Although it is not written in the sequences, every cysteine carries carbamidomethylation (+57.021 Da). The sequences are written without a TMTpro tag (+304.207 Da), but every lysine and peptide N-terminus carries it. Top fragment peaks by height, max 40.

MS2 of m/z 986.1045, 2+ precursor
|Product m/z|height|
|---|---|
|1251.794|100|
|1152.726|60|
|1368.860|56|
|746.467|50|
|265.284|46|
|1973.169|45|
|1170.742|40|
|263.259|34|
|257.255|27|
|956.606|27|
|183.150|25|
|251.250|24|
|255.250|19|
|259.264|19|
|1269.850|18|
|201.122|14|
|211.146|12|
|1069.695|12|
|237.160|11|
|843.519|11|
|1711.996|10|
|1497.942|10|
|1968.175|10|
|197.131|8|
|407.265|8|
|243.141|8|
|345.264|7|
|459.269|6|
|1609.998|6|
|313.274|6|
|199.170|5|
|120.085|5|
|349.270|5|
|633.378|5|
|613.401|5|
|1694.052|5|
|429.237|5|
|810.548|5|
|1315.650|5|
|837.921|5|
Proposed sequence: TINIPLLTVVELTQL
Confidence: secure, 99%
Other possibilities: none
Modified residues: only the fixed ones; Chemical formula: C85[13C]7H160N18[15N]2O26; Calculated monoisotopic mass: 1970.1988 Da; Mass error: -2.2 ppm; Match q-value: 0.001; Stretches of unproven order: T1-N3, L12-L15
Ions assigned: int TV (201.122); b3+ (633.378); b4+ (746.467); b5+ (843.519); b6+ (956.606); b7+ (1069.695); b8-H2O+ (1152.726); b8+ (1170.742); b9-H2O+ (1251.794); b10+ (1368.860); b11+ (1497.942); b13-H2O+ (1694.052)

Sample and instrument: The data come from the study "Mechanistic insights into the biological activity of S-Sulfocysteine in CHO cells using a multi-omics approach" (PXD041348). Source species: Cricetulus griseus. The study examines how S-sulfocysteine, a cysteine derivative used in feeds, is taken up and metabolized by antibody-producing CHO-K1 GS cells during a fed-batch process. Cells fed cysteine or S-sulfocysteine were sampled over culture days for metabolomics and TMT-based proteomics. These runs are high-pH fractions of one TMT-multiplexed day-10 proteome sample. Sample details: run type: fraction series; strain: CHO-K1 GS; material: cells; extract: tryptic peptides, high pH reversed-phase fraction; fraction: fraction 4. Digest: trypsin. Spectra were acquired on timsTOF Pro.